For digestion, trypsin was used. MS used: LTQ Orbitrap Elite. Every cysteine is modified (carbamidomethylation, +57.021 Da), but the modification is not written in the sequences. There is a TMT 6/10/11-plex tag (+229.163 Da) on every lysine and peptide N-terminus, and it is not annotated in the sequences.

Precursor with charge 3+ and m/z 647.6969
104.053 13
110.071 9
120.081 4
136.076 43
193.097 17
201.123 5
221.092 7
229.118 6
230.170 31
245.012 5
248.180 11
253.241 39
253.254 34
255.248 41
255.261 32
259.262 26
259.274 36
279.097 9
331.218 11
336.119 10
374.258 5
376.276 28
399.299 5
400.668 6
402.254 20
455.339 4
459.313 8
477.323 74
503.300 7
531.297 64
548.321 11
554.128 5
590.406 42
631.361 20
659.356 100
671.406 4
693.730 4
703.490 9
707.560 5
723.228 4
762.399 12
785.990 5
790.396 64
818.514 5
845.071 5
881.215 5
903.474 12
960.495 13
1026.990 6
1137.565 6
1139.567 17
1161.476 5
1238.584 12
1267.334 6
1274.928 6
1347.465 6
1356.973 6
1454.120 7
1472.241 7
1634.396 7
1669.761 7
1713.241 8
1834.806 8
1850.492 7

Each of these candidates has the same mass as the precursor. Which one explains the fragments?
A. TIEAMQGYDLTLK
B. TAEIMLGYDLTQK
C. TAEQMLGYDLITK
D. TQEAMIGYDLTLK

Answer: C (TAEQMLGYDLITK). Matches (b and y ions) = 8 for A, 4 for B, 13 for C and 10 for D.

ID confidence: 99%
Peak identities: 659.356 [b4]; 477.323 [y2]; 531.297 [b3]; 790.396 [b5]; 136.076 [imm. Y]; 590.406 [y3]; 230.170 [whole tag]; 376.276 [y1]; 402.254 [b2]; 631.361 [a4]; 193.097 [int(GY-CO)]; 960.495 [b7]; 104.053 [imm. M]; 1238.584 [b9]; 903.474 [b6]; 762.399 [a5]; 331.218 [b1]; 336.119 [int(GYD)]; 703.490 [y4]; 279.097 [int(YD)]; 459.313 [y2-H2O]; 221.092 [int(GY)]; 503.300 [a3]; 229.118 [int(DL)]; 201.123 [int(DL-CO)]; 374.258 [a2]; 818.514 [y5]